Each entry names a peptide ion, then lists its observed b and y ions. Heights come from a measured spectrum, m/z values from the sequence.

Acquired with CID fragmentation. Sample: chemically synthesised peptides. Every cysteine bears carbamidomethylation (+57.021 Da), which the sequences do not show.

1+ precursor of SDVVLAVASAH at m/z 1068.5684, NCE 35
1. 314.146 <1> "y3+"
2. 385.183 <21> "y4+"
3. 401.203 <4> "b4+"
4. 484.251 <19> "y5+"
5. 514.287 <10> "b5+"
6. 555.289 <16> "y6+"
7. 585.324 <65> "b6+"
8. 668.373 <26> "y7+"
9. 684.393 <79> "b7+"
10. 755.430 <100> "b8+"
11. 767.441 <10> "y8+"
12. 842.462 <47> "b9+"
13. 866.509 <49> "y9+"
14. 913.499 <23> "b10+"
15. 981.536 <6> "y10+"

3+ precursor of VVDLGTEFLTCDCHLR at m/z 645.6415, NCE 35
1. 199.144 <4> "b2+"
2. 314.171 <4> "b3+"
3. 425.262 <2> "y3+"
4. 427.255 <2> "b4+"
5. 484.277 <1> "b5+"
6. 611.279 <2> "y9++"
7. 726.324 <4> "y11++"
8. 754.835 <23> "y12++"
9. 811.377 <8> "y13++"
10. 860.350 <10> "y6+"
11. 861.435 <4> "b8+"
12. 868.890 <100> "y14++"
13. 918.424 <5> "y15++"

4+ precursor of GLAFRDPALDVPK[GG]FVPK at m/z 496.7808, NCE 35
1. 171.113 <3> "b2+"
2. 244.166 <2> "y2+"
3. 415.250 <8> "y6++"
4. 442.259 <2> "y11+++"
5. 464.784 <4> "y7++"
6. 471.264 <1> "b9++"
7. 522.298 <1> "y8++"
8. 528.777 <2> "b10++"
9. 532.635 <1> "y13+++"
10. 578.840 <6> "y9++"
11. 581.658 <16> "y14+++"
12. 605.337 <100> "y15+++"
13. 614.358 <1> "y10++"
14. 662.885 <2> "y11++"
15. 829.493 <2> "y6+"

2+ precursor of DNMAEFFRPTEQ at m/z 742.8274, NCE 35
1. 230.077 <4> "b2+"
2. 276.119 <2> "y2+"
3. 361.118 <6> "b3+"
4. 432.155 <7> "b4+"
5. 474.219 <67> "y4+"
6. 527.254 <1> "y8++"
7. 561.197 <15> "b5+"
8. 562.772 <3> "y9++"
9. 628.292 <8> "y10++"
10. 630.321 <71> "y5+"
11. 669.793 <14> "b11++"
12. 685.314 <7> "y11++"
13. 708.266 <14> "b6+"
14. 777.389 <35> "y6+"
15. 855.334 <25> "b7+"
16. 924.457 <41> "y7+"
17. 1011.435 <100> "b8+"
18. 1053.500 <23> "y8+"
19. 1124.537 <13> "y9+"
20. 1209.536 <5> "b10+"
21. 1255.578 <2> "y10+"
22. 1338.578 <18> "b11+"

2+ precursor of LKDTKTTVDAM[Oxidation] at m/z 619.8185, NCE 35
1. 237.090 <29> "y2+"
2. 242.186 <15> "b2+"
3. 352.117 <16> "y3+"
4. 357.213 <15> "b3+"
5. 391.192 <4> "y7++"
6. 441.715 <5> "y8++"
7. 451.186 <15> "y4+"
8. 458.261 <9> "b4+"
9. 499.229 <12> "y9++"
10. 501.777 <11> "b9++"
11. 537.295 <32> "b10++"
12. 552.233 <23> "y5+"
13. 563.276 <47> "y10++"
14. 586.356 <52> "b5+"
15. 653.281 <37> "y6+"
16. 687.404 <15> "b6+"
17. 781.376 <7> "y7+"
18. 788.451 <13> "b7+"
19. 882.424 <31> "y8+"
20. 887.520 <68> "b8+"
21. 997.451 <100> "y9+"
22. 1002.547 <52> "b9+"
23. 1073.584 <41> "b10+"

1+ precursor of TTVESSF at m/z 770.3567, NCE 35
1. 253.118 <6> "y2+"
2. 302.171 <6> "b3+"
3. 340.150 <7> "y3+"
4. 431.214 <75> "b4+"
5. 469.193 <39> "y4+"
6. 518.246 <58> "b5+"
7. 568.261 <79> "y5+"
8. 605.278 <100> "b6+"
9. 669.309 <1> "y6+"

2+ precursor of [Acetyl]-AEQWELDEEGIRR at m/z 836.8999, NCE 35
1. 243.098 <3> "b2+"
2. 331.220 <1> "y2+"
3. 371.156 <30> "b3+"
4. 380.209 <22> "y6++"
5. 437.723 <2> "y7++"
6. 444.304 <8> "y3+"
7. 494.265 <22> "y8++"
8. 501.326 <20> "y4+"
9. 557.235 <45> "b4+"
10. 558.786 <11> "y9++"
11. 630.368 <21> "y5+"
12. 651.826 <11> "y10++"
13. 686.278 <27> "b5+"
14. 715.855 <37> "y11++"
15. 759.411 <100> "y6+"
16. 780.376 <5> "y12++"
17. 799.362 <7> "b6+"
18. 874.438 <5> "y7+"
19. 914.389 <1> "b7+"
20. 987.522 <8> "y8+"
21. 1116.564 <4> "y9+"
22. 1229.496 <1> "b10+"
23. 1302.644 <2> "y10+"
24. 1498.681 <19> "b12+"

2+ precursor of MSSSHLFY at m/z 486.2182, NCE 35
1. 182.081 <49> "y1+"
2. 219.080 <16> "b2+"
3. 329.150 <23> "y2+"
4. 377.182 <5> "y6++"
5. 395.681 <19> "b7++"
6. 420.698 <2> "y7++"
7. 442.234 <4> "y3+"
8. 530.203 <3> "b5+"
9. 579.293 <2> "y4+"
10. 643.287 <20> "b6+"
11. 666.325 <4> "y5+"
12. 753.357 <41> "y6+"
13. 790.355 <100> "b7+"
14. 840.389 <41> "y7+"

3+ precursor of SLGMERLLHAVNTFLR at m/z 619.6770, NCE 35
1. 201.123 <3> "b2+"
2. 258.145 <2> "b3+"
3. 288.203 <2> "y2+"
4. 375.219 <2> "y6++"
5. 394.210 <1> "b7++"
6. 435.271 <3> "y3+"
7. 479.267 <17> "y8++"
8. 518.228 <3> "b5+"
9. 519.282 <38> "b9++"
10. 535.809 <2> "y9++"
11. 536.319 <9> "y4+"
12. 554.800 <31> "b10++"
13. 592.351 <13> "y10++"
14. 604.334 <18> "b11++"
15. 650.362 <23> "y5+"
16. 661.356 <5> "b12++"
17. 670.401 <5> "y11++"
18. 674.329 <7> "b6+"
19. 711.880 <4> "b13++"
20. 734.923 <10> "y12++"
21. 749.430 <28> "y6+"
22. 785.414 <6> "b14++"
23. 787.413 <4> "b7+"
24. 800.443 <7> "y13++"
25. 820.468 <40> "y7+"
26. 828.954 <100> "y14++"
27. 841.956 <5> "b15++"
28. 885.496 <2> "y15++"
29. 900.497 <20> "b8+"
30. 957.526 <7> "y8+"
31. 1037.556 <3> "b9+"

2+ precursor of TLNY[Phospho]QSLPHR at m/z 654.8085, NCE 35
1. 215.139 <1> "b2+"
2. 312.178 <2> "y2+"
3. 409.231 <100> "y3+"
4. 490.721 <2> "y7++"
5. 522.315 <11> "y4+"
6. 547.743 <34> "y8++"
7. 572.212 <10> "b4+"
8. 604.285 <2> "y9++"
9. 609.347 <19> "y5+"
10. 700.270 <4> "b5+"
11. 737.405 <15> "y6+"
12. 787.302 <4> "b6+"
13. 900.386 <18> "b7+"
14. 980.435 <7> "y7+"
15. 1094.478 <12> "y8+"
16. 1134.498 <6> "b9+"